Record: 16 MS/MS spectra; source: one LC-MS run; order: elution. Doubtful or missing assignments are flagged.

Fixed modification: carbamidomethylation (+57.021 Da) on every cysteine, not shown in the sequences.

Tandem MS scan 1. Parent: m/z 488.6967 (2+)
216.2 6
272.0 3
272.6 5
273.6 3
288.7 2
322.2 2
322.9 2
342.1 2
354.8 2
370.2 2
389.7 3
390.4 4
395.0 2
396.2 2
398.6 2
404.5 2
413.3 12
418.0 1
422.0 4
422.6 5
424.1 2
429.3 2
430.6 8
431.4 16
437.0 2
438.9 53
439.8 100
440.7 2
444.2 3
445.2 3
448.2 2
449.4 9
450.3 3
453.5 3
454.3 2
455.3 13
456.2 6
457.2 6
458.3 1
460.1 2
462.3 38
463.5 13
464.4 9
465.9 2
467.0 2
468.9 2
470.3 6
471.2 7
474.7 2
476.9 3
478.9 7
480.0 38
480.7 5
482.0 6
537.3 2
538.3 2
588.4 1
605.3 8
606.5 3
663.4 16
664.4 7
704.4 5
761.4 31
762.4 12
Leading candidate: SQGS[+79.9663]SQFR
Assignment confidence: tentative, 55%
Competing matches: SQGSS[+79.9663]QFR (doubtful, 10%); none of these (doubtful, 35%)
The doubt is over which residue is modified.
Measured neutral mass: 975.379 Da
Explained peaks for the first candidate: 439.8 [p-H3PO4^2+] | 761.4 [y6] | 663.4 [y6-H3PO4] | 762.4 [y6 isotope] | 664.4 [y6-H3PO4 isotope] | 422.0 [b4-H2O] | 322.2 [y2] | 342.1 [b4-H3PO4] | 537.3 [y4]

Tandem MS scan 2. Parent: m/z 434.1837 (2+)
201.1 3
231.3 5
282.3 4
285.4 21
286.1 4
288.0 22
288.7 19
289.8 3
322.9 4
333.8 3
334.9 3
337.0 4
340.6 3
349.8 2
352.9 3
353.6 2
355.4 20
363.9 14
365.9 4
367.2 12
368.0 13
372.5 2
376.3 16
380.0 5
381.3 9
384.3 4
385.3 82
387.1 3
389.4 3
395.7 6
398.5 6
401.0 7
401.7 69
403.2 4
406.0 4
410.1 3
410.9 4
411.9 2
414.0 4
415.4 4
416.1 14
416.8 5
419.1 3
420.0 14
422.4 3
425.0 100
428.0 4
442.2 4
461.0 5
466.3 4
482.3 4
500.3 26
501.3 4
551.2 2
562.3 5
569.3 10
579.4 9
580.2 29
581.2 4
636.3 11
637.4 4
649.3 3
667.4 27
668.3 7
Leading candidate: AES[+79.9663]PDLR
Assignment confidence: leaning, 65%
Competing matches: none of these (doubtful, 35%)
Measured neutral mass: 866.353 Da
Explained peaks: 425.0 [p-H2O^2+] | 385.3 [p-H3PO4^2+] | 580.2 [b5] | 667.4 [y5] | 500.3 [y4] | 285.4 [y5-H3PO4^2+] | 368.0 [b3] | 367.2 [b4-H3PO4] | 569.3 [y5-H3PO4] | 668.3 [y5 isotope] | 562.3 [b5-H2O] | 581.2 [b5 isotope] | 403.2 [y3] | 501.3 [y4 isotope] | 201.1 [b2] | 649.3 [y5-H2O]

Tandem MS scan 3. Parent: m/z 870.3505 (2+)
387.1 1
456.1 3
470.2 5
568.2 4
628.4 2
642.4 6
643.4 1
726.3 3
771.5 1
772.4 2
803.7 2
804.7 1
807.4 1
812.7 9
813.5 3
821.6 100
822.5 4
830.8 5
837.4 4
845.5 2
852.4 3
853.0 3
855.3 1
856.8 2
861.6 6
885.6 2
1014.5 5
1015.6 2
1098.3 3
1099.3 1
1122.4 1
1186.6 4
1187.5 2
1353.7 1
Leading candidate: none found
Measured neutral mass: 1738.686 Da

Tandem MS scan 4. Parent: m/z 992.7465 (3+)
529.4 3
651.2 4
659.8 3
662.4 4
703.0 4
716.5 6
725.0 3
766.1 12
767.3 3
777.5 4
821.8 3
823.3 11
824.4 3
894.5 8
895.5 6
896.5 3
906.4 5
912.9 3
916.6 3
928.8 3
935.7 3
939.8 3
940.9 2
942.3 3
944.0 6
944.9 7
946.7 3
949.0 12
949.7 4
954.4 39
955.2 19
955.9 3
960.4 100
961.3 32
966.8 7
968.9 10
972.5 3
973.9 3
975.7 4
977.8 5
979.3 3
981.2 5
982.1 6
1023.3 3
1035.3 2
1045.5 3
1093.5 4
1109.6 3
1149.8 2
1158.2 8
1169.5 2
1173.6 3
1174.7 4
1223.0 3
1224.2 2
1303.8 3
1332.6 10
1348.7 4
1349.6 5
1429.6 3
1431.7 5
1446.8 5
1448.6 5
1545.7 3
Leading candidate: KREDEEEEEGSIVNGS[+79.9663]TTEDEEQTR
Assignment confidence: tentative, 40%
Competing matches: KREDEEEEEGSIVNGSTT[+79.9663]EDEEQTR (doubtful, 30%); KREDEEEEEGSIVNGST[+79.9663]TEDEEQTR (doubtful, 25%)
The doubt is over which residue is modified.
Measured neutral mass: 2975.218 Da
Explained peaks for the first candidate: 960.4 [p-H3PO4^3+] | 766.1 [b13^2+] | 823.3 [b14^2+] | 1332.6 [y11] | 1158.2 [b20^2+] | 716.5 [b12^2+] | 982.1 [y18-H3PO4^2+] | 906.4 [y7] | 1431.7 [b12] | 1174.7 [b9] | 1348.7 [y12-H3PO4] | 662.4 [y5] | 777.5 [y6] | 529.4 [b4] | 1545.7 [y13] | 916.6 [b7] | 1045.5 [b8] | 1173.6 [b21-H3PO4^2+]

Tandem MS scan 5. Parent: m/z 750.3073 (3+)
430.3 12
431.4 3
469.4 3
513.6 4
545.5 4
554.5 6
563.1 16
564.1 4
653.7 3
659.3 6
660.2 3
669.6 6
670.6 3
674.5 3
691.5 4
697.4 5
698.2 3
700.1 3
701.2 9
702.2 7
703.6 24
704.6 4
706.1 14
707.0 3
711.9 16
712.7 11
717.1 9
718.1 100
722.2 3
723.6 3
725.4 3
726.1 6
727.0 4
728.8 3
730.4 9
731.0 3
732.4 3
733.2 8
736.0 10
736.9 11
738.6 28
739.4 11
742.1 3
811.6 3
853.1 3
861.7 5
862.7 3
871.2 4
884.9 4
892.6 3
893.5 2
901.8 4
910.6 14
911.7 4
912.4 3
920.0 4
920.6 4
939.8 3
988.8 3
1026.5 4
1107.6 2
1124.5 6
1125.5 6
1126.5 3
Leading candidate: no peptide assigned
Measured neutral mass: 2247.900 Da

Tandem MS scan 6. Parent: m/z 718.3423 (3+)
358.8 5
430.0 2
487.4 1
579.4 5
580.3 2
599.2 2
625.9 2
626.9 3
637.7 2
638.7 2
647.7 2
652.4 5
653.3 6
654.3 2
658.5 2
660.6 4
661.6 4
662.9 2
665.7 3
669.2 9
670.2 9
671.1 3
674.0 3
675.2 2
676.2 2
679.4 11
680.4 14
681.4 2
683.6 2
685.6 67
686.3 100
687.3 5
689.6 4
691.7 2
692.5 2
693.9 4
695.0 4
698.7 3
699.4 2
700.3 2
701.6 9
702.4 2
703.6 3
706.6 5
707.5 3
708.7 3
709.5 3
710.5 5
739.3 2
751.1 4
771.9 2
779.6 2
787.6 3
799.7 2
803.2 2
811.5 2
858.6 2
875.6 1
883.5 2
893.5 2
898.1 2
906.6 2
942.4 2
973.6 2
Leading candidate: RISQTSQVS[+79.9663]IDAAHGYSPR
Assignment confidence: leaning, 75%
Competing matches: RISQTS[+79.9663]QVSIDAAHGYSPR (doubtful, 10%); RIS[+79.9663]QTSQVSIDAAHGYSPR (doubtful, 5%)
The doubt is over which residue is modified.
Measured neutral mass: 2152.005 Da
Explained peaks for the first candidate: 685.6 [p-H3PO4^3+] | 670.2 [b13-H3PO4^2+] | 579.4 [y5] | 973.6 [y9] | 858.6 [y8] | 580.3 [y5 isotope]

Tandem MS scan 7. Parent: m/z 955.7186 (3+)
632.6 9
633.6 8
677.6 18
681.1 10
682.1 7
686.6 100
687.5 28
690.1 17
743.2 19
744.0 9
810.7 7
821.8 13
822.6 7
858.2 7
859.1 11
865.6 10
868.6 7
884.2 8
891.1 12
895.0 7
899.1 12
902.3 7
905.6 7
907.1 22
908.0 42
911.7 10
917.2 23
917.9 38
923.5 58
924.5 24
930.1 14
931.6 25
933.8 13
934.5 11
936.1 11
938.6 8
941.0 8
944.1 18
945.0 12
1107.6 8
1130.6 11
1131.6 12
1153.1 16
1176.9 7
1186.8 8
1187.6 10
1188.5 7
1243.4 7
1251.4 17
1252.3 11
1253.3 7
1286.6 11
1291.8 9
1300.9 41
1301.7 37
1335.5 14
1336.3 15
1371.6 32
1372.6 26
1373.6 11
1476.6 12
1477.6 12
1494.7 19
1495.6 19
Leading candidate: SRTLS[+79.9663]QS[+79.9663]SESGTLPSGPPGHTM[+15.9949]EVSC
Assignment confidence: doubtful, 15%
Competing matches: S[+79.9663]RTLS[+79.9663]QSSESGTLPSGPPGHTM[+15.9949]EVSC (doubtful, 10%); SRTLS[+79.9663]QSS[+79.9663]ESGTLPSGPPGHTM[+15.9949]EVSC (doubtful, 10%); SRT[+79.9663]LS[+79.9663]QSSESGTLPSGPPGHTM[+15.9949]EVSC (doubtful, 10%); none of these (tentative, 55%)
The doubt is over which residue is modified.
Measured neutral mass: 2864.134 Da
Explained peaks for the first candidate: 686.6 [y13^2+] | 923.5 [p-H3PO4^3+] | 908.0 [b17-H2O^2+] | 1300.9 [b24^2+] | 1371.6 [y13] | 1372.6 [y13 isotope] | 917.2 [b17^2+] | 743.2 [y14^2+] | 1495.6 [b13 isotope] | 1494.7 [b13] | 1251.4 [b23^2+ or b24-H3PO4^2+] | 930.1 [y18^2+] | 821.8 [y16^2+] | 1130.6 [y10] | 865.6 [y17^2+] | 1187.6 [y11] | 1186.8 [b22^2+] | 1188.5 [y11 isotope] | 902.3 [b7-H2O]

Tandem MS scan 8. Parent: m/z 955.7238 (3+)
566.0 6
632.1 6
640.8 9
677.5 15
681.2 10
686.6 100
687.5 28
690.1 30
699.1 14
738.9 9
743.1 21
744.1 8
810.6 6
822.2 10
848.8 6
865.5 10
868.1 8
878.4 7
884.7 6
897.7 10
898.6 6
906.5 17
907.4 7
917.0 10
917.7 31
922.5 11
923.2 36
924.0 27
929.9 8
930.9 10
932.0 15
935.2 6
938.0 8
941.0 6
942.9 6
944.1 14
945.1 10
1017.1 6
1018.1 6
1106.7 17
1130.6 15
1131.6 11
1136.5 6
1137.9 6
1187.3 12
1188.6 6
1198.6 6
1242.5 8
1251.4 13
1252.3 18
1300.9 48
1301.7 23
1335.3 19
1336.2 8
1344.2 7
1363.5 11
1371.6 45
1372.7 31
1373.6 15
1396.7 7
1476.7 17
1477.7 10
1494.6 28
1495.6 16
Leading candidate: SRTLS[+79.9663]QS[+79.9663]SESGTLPSGPPGHTM[+15.9949]EVSC
Assignment confidence: doubtful, 20%
Competing matches: SRT[+79.9663]LS[+79.9663]QSSESGTLPSGPPGHTM[+15.9949]EVSC (doubtful, 15%); SRTLS[+79.9663]QSS[+79.9663]ESGTLPSGPPGHTM[+15.9949]EVSC (doubtful, 10%); S[+79.9663]RTLS[+79.9663]QSSESGTLPSGPPGHTM[+15.9949]EVSC (doubtful, 10%); none of these (tentative, 45%)
The doubt is over which residue is modified.
Measured neutral mass: 2864.150 Da
Explained peaks for the first candidate: 686.6 [y13^2+] | 1300.9 [b24^2+] | 1371.6 [y13] | 923.2 [p-H3PO4^3+] | 1372.7 [y13 isotope] | 1494.6 [b13] | 743.1 [y14^2+] | 1335.3 [b25-H2O^2+] | 1476.7 [b13-H2O] | 1495.6 [b13 isotope] | 677.5 [y13-H2O^2+] | 1130.6 [y10] | 699.1 [b13-H3PO4^2+] | 1251.4 [b23^2+ or b24-H3PO4^2+] | 1187.3 [y11] | 1131.6 [y10 isotope] | 1363.5 [b12-H2O] | 1477.7 [b13-H2O isotope] | 917.0 [b17^2+] | 865.5 [y17^2+] | 822.2 [y16^2+ or b7-H3PO4] | 738.9 [b13-H2O^2+] | 640.8 [b11^2+] | 929.9 [y18^2+] | 868.1 [b17-H3PO4^2+ or b16^2+] | 1344.2 [b25^2+] | 1396.7 [b13-H3PO4] | 1137.9 [b22-H3PO4^2+] | 1136.5 [b9] | 566.0 [y10^2+]

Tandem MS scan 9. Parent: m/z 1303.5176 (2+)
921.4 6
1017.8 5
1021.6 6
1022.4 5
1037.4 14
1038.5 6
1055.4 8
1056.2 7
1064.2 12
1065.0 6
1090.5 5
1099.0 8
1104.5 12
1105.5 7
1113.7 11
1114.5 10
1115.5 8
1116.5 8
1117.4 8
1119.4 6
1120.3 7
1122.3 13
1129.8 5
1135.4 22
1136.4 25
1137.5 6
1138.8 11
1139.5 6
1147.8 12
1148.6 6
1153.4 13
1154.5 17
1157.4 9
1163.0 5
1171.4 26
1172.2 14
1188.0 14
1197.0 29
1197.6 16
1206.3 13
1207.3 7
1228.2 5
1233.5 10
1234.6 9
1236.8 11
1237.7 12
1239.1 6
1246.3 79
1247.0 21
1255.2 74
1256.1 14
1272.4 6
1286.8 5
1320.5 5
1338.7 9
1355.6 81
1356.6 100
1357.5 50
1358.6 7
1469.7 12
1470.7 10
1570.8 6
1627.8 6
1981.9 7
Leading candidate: TLS[+79.9663]QSSES[+79.9663]GTLPSGPPGHTMEVSC
Assignment confidence: doubtful, 10%
Competing matches: TLSQS[+79.9663]SES[+79.9663]GTLPSGPPGHTMEVSC (doubtful, 10%); TLSQSS[+79.9663]ES[+79.9663]GTLPSGPPGHTMEVSC (doubtful, 10%); TLS[+79.9663]QSS[+79.9663]ESGTLPSGPPGHTMEVSC (doubtful, 10%); none of these (tentative, 60%)
The doubt is over which residue is modified.
Measured neutral mass: 2605.021 Da
Explained peaks for the first candidate: 1355.6 [y13] | 1171.4 [y11] | 1037.4 [b9] | 1172.2 [y11 isotope] | 1122.3 [b22-H3PO4^2+] | 1153.4 [b11-H3PO4 or y11-H2O] | 1064.2 [y21-H3PO4^2+] | 1233.5 [b11-H2O] | 1234.6 [b11-H2O isotope] | 1120.3 [b10-H2O] | 1981.9 [b19] | 1038.5 [b9 isotope] | 1320.5 [a12]

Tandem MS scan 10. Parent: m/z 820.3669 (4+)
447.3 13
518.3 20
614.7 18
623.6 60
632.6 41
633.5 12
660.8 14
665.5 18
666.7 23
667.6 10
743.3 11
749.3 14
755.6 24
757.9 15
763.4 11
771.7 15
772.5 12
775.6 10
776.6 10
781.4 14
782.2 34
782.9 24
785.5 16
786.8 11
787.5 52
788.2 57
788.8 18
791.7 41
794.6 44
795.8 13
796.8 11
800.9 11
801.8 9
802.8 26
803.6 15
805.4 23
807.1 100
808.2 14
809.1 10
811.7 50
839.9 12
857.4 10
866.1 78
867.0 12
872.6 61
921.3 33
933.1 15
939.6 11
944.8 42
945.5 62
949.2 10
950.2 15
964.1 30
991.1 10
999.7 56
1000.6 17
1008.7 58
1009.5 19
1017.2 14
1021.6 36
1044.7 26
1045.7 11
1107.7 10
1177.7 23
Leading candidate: HRSNSFS[+79.9663]DEREFSAPSTPTGTLEFAGGDAK
Assignment confidence: doubtful, 25%
Competing matches: HRSNS[+79.9663]FSDEREFSAPSTPTGTLEFAGGDAK (doubtful, 25%); HRS[+79.9663]NSFSDEREFSAPSTPTGTLEFAGGDAK (doubtful, 25%); HRSNSFSDEREFS[+79.9663]APSTPTGTLEFAGGDAK (doubtful, 10%); none of these (doubtful, 15%)
The doubt is over which residue is modified.
Measured neutral mass: 3277.438 Da
Explained peaks for the first candidate: 1008.7 [b17^2+ or y10] | 794.6 [y8] | 944.8 [b25^3+] | 632.6 [y13^2+] | 921.3 [b24^3+] | 1177.7 [b21-H2O^2+] | 518.3 [y6] | 665.5 [y7] | 781.4 [b13-H3PO4^2+] | 447.3 [y5] | 786.8 [b12^2+] | 1107.7 [b19^2+]

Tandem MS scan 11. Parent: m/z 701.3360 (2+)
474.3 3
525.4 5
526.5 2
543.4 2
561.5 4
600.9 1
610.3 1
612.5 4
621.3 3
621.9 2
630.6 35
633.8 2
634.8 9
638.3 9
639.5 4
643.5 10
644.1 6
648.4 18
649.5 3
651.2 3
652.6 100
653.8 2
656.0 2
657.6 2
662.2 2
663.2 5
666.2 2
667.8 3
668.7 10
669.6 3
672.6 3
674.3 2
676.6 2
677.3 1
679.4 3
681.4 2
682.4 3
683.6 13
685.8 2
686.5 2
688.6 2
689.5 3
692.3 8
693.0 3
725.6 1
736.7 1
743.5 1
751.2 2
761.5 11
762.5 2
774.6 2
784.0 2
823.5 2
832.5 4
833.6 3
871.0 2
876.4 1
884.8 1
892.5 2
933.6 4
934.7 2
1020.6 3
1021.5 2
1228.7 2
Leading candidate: TS[+79.9663]LSTALSSGLER
Assignment confidence: tentative, 60%
Competing matches: T[+79.9663]SLSTALSSGLER (doubtful, 30%); TSLS[+79.9663]TALSSGLER (doubtful, 5%)
The doubt is over which residue is modified.
Measured neutral mass: 1400.657 Da
Explained peaks for the first candidate: 652.6 [p-H3PO4^2+] | 648.4 [y6] | 761.5 [y7] | 692.3 [p-H2O^2+] | 832.5 [y8] | 933.6 [y9] | 1020.6 [y10] | 649.5 [y6 isotope] | 474.3 [y4] | 934.7 [y9 isotope] | 823.5 [b8-H2O] | 762.5 [y7 isotope] | 1021.5 [y10 isotope]

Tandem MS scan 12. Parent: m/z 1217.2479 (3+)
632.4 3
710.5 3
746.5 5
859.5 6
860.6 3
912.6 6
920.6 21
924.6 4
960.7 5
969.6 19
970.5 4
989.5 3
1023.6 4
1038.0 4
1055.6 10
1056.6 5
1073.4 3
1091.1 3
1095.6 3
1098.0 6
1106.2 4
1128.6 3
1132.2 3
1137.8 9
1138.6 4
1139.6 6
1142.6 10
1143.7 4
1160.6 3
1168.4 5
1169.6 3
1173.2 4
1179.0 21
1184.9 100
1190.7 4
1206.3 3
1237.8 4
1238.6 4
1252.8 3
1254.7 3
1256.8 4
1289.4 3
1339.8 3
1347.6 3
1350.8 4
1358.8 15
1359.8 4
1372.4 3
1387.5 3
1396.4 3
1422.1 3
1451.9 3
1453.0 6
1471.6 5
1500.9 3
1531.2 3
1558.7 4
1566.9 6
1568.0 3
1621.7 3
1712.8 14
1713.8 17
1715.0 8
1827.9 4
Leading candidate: KRNS[+79.9663]LESQDVLTNQEDGPSISESPVLNIENEK
Assignment confidence: leaning, 65%
Competing matches: KRNSLES[+79.9663]QDVLTNQEDGPSISESPVLNIENEK (doubtful, 35%)
The doubt is over which residue is modified.
Measured neutral mass: 3648.722 Da
Explained peaks for the first candidate: 1184.9 [p-H3PO4^3+] | 920.6 [b16-H3PO4^2+] | 969.6 [b16^2+] | 1713.8 [y16 isotope] | 1358.8 [y12] | 1712.8 [y16] | 1142.6 [y10] | 1055.6 [y9] | 1137.8 [b20-H2O^2+] | 1453.0 [b26^2+] | 859.5 [y7] | 1139.6 [b10-H3PO4] | 746.5 [y6] | 1056.6 [y9 isotope] | 1143.7 [y10 isotope] | 1023.6 [b8] | 1558.7 [y14] | 1359.8 [y12 isotope] | 1350.8 [b11] | 1237.8 [b10] | 1256.8 [y23^2+] | 1827.9 [y17] | 1396.4 [b25^2+] | 632.4 [y5] | 1347.6 [b25-H3PO4^2+] | 710.5 [b6-H3PO4] | 1252.8 [b11-H3PO4] | 860.6 [y7 isotope] | 1451.9 [b12]

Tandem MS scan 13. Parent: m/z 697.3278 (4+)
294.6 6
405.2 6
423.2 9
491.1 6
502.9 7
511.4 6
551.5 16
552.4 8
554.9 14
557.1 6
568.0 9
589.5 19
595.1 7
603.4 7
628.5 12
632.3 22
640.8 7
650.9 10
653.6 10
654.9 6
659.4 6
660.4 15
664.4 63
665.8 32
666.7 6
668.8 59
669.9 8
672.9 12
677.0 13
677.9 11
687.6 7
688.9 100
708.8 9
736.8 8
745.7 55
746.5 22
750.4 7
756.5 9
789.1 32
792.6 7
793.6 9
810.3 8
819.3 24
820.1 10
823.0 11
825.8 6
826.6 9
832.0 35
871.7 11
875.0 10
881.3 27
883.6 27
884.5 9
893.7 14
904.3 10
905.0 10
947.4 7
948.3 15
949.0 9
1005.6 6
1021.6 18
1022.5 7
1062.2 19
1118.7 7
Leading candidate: KRIEGGSS[+79.9663]NVFSM[+15.9949]FEQTQIQEFK
Assignment confidence: leaning, 65%
Competing matches: KRIEGGS[+79.9663]SNVFSM[+15.9949]FEQTQIQEFK (doubtful, 20%); KRIEGGSSNVFS[+79.9663]M[+15.9949]FEQTQIQEFK (doubtful, 15%)
The doubt is over which residue is modified.
Measured neutral mass: 2785.282 Da
Explained peaks for the first candidate: 664.4 [y5] | 745.7 [b13^2+] | 832.0 [b21^3+] | 665.8 [b17^3+] | 789.1 [b20^3+] | 883.6 [b15^2+] | 819.3 [b14^2+] | 632.3 [b16^3+] | 1062.2 [b18^2+] | 589.5 [b15^3+] | 1021.6 [y8] | 551.5 [y4] | 554.9 [b10^2+] | 893.7 [y7] | 672.9 [p-H3PO4^4+] | 628.5 [b11^2+] | 423.2 [y3] | 552.4 [y4 isotope] | 1118.7 [b19^2+] | 947.4 [b16^2+] | 1022.5 [y8 isotope] | 792.6 [y6] | 511.4 [y8^2+]

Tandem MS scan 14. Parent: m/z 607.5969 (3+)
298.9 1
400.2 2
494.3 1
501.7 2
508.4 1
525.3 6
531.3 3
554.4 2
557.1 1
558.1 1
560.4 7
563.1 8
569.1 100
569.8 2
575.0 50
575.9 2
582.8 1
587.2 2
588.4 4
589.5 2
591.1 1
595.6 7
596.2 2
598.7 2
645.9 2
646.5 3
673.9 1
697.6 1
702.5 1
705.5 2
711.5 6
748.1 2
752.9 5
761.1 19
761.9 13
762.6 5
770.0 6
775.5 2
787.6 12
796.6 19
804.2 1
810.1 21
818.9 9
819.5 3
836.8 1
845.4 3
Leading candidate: unidentified
Measured neutral mass: 1819.769 Da

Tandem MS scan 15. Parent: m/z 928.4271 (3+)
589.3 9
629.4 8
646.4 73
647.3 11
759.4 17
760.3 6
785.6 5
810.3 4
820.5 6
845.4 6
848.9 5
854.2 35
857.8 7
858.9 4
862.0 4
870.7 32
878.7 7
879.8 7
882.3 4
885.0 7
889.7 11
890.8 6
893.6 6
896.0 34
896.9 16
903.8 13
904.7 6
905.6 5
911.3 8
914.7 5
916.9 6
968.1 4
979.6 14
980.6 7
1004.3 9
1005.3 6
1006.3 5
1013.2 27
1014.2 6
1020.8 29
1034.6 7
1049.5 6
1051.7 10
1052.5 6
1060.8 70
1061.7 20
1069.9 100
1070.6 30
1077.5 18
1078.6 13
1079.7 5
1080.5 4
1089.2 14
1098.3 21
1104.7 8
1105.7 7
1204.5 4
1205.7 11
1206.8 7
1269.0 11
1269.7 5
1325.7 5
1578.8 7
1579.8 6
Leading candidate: T[+79.9663]PSLLEQEVKPSTELEYLGPDEND
Assignment confidence: leaning, 70%
Competing matches: TPS[+79.9663]LLEQEVKPSTELEYLGPDEND (doubtful, 25%)
The doubt is over which residue is modified.
Measured neutral mass: 2782.259 Da
Explained peaks for the first candidate: 1069.9 [b18^2+] | 646.4 [y6] | 1060.8 [b18-H2O^2+] | 854.2 [y15^2+] | 896.0 [p-H3PO4^3+] | 1020.8 [b18-H3PO4^2+] | 1013.2 [b17^2+] | 1098.3 [b19^2+] | 1077.5 [b9] | 759.4 [y7] | 1089.2 [b19-H2O^2+] | 979.6 [b9-H3PO4] | 1078.6 [b9 isotope] | 903.8 [y16^2+] | 1269.0 [b22^2+] | 1205.7 [b10] | 647.3 [y6 isotope] | 1051.7 [y9] | 1004.3 [b17-H2O^2+] | 589.3 [y5] | 629.4 [y6-NH3] | 1578.8 [y14] | 980.6 [b9-H3PO4 isotope] | 1034.6 [y9-NH3] | 1206.8 [b10 isotope] | 1052.5 [y9 isotope] | 1579.8 [y14 isotope] | 760.3 [y7 isotope] | 1325.7 [b23^2+] | 968.1 [y17^2+]

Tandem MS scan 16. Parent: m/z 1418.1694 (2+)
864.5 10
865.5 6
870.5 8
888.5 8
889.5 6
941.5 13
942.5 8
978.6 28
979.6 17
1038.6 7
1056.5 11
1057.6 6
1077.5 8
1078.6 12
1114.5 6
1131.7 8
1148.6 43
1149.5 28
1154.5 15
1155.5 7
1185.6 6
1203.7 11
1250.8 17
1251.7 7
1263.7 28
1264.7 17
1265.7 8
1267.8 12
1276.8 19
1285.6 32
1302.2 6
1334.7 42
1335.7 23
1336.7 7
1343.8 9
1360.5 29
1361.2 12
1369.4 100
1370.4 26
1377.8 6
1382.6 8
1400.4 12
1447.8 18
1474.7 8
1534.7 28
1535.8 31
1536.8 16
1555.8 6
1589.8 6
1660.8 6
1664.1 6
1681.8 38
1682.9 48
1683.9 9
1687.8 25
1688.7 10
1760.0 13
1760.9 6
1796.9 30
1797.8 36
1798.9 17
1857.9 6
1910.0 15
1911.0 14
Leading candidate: APS[+79.9663]YGAGELLDFSLADAVNQEFLATR
Assignment confidence: confident, 99%
Theoretical neutral mass: 2834.3164 Da; Error: +2.8 ppm; Measured neutral mass: 2834.324 Da
Explained peaks: 1369.4 [p-H3PO4^2+] | 1682.9 [y15 isotope] | 1148.6 [y10] | 1334.7 [y12] | 1681.8 [y15] | 1797.8 [y16 isotope] | 1285.6 [y24-H3PO4^2+] | 1535.8 [y14 isotope] | 1796.9 [y16] | 1360.5 [a13] | 1534.7 [y14] | 1149.5 [y10 isotope] | 978.6 [y8] | 1263.7 [y11] | 1687.8 [b16] | 1335.7 [y12 isotope] | 1447.8 [y13] | 1250.8 [y23^2+] | 979.6 [y8 isotope] | 1264.7 [y11 isotope] | 1154.5 [b11] | 1910.0 [y17] | 1911.0 [y17 isotope] | 941.5 [b10-H3PO4] | 1760.0 [b18-H3PO4] | 1203.7 [b12-H3PO4] | 1056.5 [b11-H3PO4] | 1688.7 [b16 isotope] | 864.5 [y7] | 1131.7 [y21-H2O^2+ or y10-NH3] | 1077.5 [y9] | 1382.6 [y25^2+] | 942.5 [b10-H3PO4 isotope] | 1474.7 [b15-H3PO4] | 1155.5 [b11 isotope] | 865.5 [y7 isotope] | 1589.8 [b16-H3PO4] | 1057.6 [b11-H3PO4 isotope] | 1857.9 [b18] | 1660.8 [b17-H3PO4] | 1760.9 [b18-H3PO4 isotope]

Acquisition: The biological source of the sample is Mus musculus. Sample conditions: material: heart; extract: phosphopeptide enrichment (Fe-IMAC); method: LTQ Orbitrap Velos, CID ion trap MS/MS. Digestion protease: trypsin. Ions fragmented via CID. Low-resolution MS/MS; allow 0.5 m/z on fragment masses.